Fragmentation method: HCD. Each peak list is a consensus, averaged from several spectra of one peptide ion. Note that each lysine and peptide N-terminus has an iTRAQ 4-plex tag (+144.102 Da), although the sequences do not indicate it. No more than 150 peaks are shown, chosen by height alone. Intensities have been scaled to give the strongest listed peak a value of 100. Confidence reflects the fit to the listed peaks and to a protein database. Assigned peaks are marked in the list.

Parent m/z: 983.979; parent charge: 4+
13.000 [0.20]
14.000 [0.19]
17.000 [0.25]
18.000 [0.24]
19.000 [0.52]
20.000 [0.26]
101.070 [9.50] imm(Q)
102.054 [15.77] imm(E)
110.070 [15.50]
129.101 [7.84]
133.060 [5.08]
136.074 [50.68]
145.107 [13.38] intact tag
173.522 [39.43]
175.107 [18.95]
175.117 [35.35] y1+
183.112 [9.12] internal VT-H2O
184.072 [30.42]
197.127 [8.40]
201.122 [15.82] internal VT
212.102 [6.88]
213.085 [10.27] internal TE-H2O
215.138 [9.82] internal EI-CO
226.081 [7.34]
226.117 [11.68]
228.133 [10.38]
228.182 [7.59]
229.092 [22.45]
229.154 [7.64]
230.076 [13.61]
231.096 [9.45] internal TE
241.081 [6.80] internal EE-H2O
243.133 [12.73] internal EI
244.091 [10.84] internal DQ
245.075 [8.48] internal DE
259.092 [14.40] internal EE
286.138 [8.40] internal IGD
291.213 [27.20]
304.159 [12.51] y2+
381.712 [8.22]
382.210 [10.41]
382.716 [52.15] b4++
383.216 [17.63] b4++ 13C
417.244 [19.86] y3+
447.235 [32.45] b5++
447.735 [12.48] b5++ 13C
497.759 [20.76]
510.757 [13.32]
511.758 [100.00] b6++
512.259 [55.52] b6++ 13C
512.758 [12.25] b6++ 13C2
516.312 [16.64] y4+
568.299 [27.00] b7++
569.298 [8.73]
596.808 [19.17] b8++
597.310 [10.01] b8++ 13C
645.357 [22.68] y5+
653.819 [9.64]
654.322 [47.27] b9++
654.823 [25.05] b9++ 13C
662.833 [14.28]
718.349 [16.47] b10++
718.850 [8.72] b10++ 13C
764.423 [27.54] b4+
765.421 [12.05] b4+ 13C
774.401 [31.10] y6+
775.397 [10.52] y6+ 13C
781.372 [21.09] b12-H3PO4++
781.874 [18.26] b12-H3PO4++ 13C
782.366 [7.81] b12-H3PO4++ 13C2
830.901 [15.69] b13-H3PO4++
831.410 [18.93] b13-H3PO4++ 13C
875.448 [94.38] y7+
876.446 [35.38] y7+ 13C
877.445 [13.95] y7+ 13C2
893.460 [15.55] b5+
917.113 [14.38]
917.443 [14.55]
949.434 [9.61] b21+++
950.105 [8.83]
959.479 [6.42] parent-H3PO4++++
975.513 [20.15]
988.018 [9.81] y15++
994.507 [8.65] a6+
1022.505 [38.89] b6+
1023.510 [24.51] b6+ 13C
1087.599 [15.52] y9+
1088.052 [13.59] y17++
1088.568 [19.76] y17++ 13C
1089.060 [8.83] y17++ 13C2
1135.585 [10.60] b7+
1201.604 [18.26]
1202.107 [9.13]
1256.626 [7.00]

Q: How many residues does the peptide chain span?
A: It has 30 residues.

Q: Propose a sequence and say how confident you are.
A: KTMDEEIGDQGS(+79.97)VAEKVEEEELVTEEVIER, probability 0.99